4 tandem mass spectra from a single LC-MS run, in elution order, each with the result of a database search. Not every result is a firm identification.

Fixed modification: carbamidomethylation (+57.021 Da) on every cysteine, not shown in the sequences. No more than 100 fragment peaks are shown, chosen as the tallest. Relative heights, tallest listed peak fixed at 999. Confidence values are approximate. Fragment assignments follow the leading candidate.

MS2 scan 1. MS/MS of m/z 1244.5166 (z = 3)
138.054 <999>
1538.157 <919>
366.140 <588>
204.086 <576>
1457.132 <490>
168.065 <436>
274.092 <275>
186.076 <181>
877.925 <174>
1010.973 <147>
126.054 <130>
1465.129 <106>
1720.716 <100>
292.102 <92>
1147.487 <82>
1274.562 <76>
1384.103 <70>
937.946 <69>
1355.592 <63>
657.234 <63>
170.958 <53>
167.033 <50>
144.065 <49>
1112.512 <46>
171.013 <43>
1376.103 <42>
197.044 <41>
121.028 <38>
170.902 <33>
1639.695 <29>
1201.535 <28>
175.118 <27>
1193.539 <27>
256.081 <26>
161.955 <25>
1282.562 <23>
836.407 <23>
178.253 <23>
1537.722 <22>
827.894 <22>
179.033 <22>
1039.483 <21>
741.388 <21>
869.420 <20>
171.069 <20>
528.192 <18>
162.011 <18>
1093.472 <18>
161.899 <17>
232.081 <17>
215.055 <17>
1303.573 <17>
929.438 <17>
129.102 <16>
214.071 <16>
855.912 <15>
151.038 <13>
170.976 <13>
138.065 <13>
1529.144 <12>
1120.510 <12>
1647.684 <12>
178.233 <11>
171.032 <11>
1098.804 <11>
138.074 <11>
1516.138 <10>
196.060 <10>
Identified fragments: nothing assigned
Proposed sequence: none found

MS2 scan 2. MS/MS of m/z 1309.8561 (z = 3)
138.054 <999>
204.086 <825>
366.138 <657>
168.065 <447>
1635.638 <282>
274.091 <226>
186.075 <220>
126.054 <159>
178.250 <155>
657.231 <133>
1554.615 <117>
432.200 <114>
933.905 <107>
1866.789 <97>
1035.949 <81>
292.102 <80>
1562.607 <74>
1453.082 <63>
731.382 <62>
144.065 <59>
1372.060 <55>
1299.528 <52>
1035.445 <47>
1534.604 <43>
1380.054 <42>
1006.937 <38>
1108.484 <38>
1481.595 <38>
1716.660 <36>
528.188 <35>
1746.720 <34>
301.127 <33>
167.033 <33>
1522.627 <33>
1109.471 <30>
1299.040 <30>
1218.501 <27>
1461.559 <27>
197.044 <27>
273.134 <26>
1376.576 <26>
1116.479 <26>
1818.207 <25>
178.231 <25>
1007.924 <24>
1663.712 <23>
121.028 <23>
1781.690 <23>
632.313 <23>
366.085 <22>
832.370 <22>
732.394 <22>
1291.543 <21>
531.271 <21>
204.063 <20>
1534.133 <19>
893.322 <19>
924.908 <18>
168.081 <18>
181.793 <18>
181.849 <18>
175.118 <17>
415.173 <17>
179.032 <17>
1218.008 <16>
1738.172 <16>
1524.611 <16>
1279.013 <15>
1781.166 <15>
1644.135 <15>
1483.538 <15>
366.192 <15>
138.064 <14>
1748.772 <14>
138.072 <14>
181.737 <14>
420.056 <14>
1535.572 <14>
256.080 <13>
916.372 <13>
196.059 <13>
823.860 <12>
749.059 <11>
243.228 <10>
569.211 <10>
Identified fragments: 138.054 HexNAc fragment oxonium, 144.065 HexNAc fragment oxonium, 168.065 HexNAc-2H2O oxonium, 168.081 y2++, 175.118 y1+, 186.075 HexNAc-H2O oxonium, 204.086 HexNAc oxonium, 273.134 a2+, 274.091 NeuAc-H2O oxonium, 292.102 NeuAc oxonium, 301.127 b2+, 366.138 HexHexNAc oxonium, 366.192 y6++, 415.173 y3-NH3+, 432.200 y3+, 528.188 Hex2HexNAc oxonium, 531.271 y4+, 632.313 y5+, 657.231 HexHexNAcNeuAc oxonium, 731.382 y6+, 832.370 Y0++, 933.905 Y1++, 1006.937 Y1+Fuc++, 1035.445 Y2++, 1035.949 Y2++ M+1, 1108.484 Y2+Fuc++
Proposed sequence: HYTN(HexNAc5Hex5Fuc1NeuAc1)SSQDVTVPCR at M+1
Estimated confidence: highly likely, 90%
Not ruled out: none
Calculated mass: 3925.5563 Da

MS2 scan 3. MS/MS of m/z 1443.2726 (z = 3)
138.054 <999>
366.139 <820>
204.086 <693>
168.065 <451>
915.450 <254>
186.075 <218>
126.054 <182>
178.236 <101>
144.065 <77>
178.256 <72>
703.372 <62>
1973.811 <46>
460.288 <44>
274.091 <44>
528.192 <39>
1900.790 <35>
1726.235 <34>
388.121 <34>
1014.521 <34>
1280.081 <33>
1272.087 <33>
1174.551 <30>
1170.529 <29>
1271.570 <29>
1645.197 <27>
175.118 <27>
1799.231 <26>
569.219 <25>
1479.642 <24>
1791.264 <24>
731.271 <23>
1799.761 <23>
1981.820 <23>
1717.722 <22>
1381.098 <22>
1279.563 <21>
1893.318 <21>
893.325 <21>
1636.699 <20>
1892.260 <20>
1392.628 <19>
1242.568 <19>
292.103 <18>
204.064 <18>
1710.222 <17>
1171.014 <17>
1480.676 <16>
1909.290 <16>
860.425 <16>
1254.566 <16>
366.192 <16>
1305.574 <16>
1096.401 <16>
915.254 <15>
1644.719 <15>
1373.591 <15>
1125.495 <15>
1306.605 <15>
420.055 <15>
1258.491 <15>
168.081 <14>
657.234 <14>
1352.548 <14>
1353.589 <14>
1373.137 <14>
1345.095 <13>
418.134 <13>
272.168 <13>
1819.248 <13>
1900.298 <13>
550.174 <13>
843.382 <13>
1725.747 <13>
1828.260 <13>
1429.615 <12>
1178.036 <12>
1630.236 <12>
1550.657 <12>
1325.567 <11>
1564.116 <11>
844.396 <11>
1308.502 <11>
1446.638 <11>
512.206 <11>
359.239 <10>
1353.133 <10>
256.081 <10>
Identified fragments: 138.054 HexNAc fragment oxonium, 144.065 HexNAc fragment oxonium, 168.065 HexNAc-2H2O oxonium, 175.118 y1+, 186.075 HexNAc-H2O oxonium, 204.086 HexNAc oxonium, 359.239 y3+, 366.139 HexHexNAc oxonium, 460.288 y4+, 528.192 Hex2HexNAc oxonium, 703.372 y6+, 860.425 b8+, 915.450 y8+, 1014.521 y9+, 1174.551 y10+, 1271.570 Y1++, 1305.574 y11+, 1325.567 b12+, 1373.137 Y2++, 1392.628 y12+, 1479.642 y13+, 1636.699 b15+
Proposed sequence: GLTFQQNASSMCVPDQDTAIR, glycosylated (about 1988 Da of glycan, composition uncertain), taking the precursor as the M+1 isotope peak
Estimated confidence: highly likely, 90%
Not ruled out: none

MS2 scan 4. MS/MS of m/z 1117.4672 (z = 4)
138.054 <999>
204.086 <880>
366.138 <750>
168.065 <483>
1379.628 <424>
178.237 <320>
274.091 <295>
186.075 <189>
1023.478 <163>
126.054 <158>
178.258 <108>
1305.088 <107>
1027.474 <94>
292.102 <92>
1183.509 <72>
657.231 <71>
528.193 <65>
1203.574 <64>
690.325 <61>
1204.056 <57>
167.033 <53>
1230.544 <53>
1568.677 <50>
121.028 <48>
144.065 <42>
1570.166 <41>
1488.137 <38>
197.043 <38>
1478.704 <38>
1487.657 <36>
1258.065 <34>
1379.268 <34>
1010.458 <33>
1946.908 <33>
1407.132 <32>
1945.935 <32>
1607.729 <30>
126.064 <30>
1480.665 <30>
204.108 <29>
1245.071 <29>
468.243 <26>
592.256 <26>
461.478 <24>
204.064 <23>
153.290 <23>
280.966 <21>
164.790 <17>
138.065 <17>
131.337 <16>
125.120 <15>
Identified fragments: 138.054 HexNAc fragment oxonium, 144.065 HexNAc fragment oxonium, 168.065 HexNAc-2H2O oxonium, 186.075 HexNAc-H2O oxonium, 204.086 HexNAc oxonium, 366.138 HexHexNAc oxonium, 468.243 internal-PQLE, 528.193 Hex2HexNAc oxonium, 592.256 y10++, 690.325 y12++, 1010.458 b9-NH3+, 1023.478 y9+, 1027.474 b9+, 1183.509 y10+, 1203.574 Y0++, 1305.088 Y1++, 1379.628 y12+, 1478.704 y13+, 1480.665 b13+, 1487.657 Y3++, 1568.677 Y4++, 1607.729 y14+, 1945.935 y17+
Proposed sequence: NVSCPQLEVPVCPSGFQLSCK carrying about 2061 Da of N-glycan of unsettled composition
Estimated confidence: highly likely, 90%
Not ruled out: none

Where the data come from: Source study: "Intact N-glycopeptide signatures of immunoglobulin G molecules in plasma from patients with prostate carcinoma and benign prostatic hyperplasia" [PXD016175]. Sampled organism(s): Homo sapiens. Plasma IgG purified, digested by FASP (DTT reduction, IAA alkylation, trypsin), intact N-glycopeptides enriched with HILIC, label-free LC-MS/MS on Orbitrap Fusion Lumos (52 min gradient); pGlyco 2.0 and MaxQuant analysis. The protease here was trypsin. Instrument = Orbitrap Fusion Lumos; fragmentation = HCD.